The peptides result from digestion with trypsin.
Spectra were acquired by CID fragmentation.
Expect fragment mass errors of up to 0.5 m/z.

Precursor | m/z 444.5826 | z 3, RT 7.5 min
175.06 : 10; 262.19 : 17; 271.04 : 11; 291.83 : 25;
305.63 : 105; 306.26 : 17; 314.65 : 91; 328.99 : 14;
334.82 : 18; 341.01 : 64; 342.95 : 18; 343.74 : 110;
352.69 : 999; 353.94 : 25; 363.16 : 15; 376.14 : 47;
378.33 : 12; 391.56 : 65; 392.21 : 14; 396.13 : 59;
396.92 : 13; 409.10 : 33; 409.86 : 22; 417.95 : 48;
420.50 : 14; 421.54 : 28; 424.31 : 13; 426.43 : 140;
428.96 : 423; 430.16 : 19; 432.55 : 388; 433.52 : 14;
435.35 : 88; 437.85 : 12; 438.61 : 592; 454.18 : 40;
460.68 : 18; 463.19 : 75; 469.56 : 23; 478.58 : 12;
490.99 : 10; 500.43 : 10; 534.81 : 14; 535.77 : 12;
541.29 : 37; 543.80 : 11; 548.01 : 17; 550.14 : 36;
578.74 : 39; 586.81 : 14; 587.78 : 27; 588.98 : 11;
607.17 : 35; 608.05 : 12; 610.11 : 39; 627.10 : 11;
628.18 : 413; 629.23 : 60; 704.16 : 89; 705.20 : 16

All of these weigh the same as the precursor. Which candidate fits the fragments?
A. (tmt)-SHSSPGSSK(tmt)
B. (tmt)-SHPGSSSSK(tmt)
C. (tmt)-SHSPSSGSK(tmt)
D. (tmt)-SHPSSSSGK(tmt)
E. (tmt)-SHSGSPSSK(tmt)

(tmt)-SHSSPGSSK(tmt), option A. Matched fragment ions of the b and y series: 16 for A, 9 for B, 10 for C, 7 for D and 11 for E.

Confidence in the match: 99%
Annotated peaks: 352.69 y5(2+) | 438.61 p-18(3+) | 628.18 b4 | 343.74 y5-18(2+) | 305.63 b4-18(2+) | 314.65 b4(2+) | 704.16 y5 | 435.35 b7(2+) | 463.19 y2 | 391.56 b6(2+) | 629.23 b4 iso1 | 396.13 y6(2+) | 376.14 y1 | 454.18 b2 | 541.29 b3 | 550.14 y3 | 607.17 y4 | 705.20 y5 iso1 | 608.05 y4 iso1